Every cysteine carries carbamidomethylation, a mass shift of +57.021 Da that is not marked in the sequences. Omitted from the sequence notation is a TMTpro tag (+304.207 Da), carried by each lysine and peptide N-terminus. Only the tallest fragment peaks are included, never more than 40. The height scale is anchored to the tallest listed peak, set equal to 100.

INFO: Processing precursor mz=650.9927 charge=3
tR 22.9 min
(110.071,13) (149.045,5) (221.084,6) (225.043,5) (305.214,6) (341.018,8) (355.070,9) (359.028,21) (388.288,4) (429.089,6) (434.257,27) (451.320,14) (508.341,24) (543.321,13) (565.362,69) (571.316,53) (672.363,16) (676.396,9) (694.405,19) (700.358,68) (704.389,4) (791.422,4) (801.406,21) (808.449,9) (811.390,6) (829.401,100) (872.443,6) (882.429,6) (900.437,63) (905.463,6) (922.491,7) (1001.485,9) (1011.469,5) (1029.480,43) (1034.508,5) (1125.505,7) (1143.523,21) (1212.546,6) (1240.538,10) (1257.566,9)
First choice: EHEEAENNEGGK, 0.99
Modifications: only the fixed ones
Chemical formula: C68[13C]14H129N19[15N]4O31
Precursor error: -0.7 ppm
Bonds covered: 11 of 11
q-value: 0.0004
Protein match: Solute carrier family 12 member 5 (Slc12a5, Q63633)
Protein's organism: Rattus norvegicus
Fragment matches:
110.071  immonium H
305.214  cleaved tag
434.257  b1
451.320  y1
508.341  y2
543.321  a2
565.362  y3
571.316  b2
672.363  a3
676.396  y4-H2O
694.405  y4
700.358  b3
791.422  y5-NH3
801.406  a4
808.449  y5
811.390  b4-H2O
829.401  b4
872.443  a5
882.429  b5-H2O
900.437  b5
905.463  y6-NH3
922.491  y6
1001.485  a6
1011.469  b6-H2O
1029.480  b6
1034.508  y7-NH3
1125.505  b7-H2O
1143.523  b7
1240.538  b8-NH3
1257.566  b8

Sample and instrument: The sample under study is from Rattus norvegicus. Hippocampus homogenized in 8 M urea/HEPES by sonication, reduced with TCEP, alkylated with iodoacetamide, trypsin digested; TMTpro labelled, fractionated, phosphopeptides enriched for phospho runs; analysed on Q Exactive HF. Sample conditions: material: hippocampus; time: aged (70 weeks old at start); tmt mix: ethanol gavage and water gavage rats; fraction: 2. Enzyme used for proteolysis: trypsin. The instrument was Q Exactive HF.